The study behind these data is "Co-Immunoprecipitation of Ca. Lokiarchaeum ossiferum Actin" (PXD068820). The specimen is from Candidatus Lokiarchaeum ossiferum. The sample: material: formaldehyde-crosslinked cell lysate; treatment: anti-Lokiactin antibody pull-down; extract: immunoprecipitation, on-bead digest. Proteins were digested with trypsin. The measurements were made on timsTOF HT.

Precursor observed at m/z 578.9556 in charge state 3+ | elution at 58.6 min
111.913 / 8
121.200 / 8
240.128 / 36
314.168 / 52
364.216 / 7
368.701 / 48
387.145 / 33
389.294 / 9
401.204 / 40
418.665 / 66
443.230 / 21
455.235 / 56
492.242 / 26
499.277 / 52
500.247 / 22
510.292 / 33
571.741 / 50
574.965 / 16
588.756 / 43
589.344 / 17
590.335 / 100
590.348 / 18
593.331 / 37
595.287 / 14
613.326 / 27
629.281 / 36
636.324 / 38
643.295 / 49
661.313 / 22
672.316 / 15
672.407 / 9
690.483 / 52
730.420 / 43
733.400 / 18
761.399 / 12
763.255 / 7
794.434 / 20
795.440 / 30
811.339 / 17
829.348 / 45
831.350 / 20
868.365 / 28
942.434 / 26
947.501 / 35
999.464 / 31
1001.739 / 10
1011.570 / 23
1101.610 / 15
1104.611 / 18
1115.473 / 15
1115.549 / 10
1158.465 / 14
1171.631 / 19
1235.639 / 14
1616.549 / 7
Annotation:
  589.344 y5
  368.701 y6++ +F
  1235.639 y11
  387.145 b4
  829.348 b8
  942.434 b9 +I
  999.464 b10 +G
  672.407 y6-CH4SO
  1171.631 y11-CH4SO
  811.339 b8-H2O
Best candidate: DAAELAEEIGFPVVM[+15.9949]K (90%)
Elemental formula: C77H123N17O26S
Precursor mass error: -5.5 ppm
Share of listed intensity explained: 17%
Bonds covered: 6 of 15
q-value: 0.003
Taxon: Candidatus Lokiarchaeum
Stretches of unproven order: D1-E4, A6-E8, P12-K16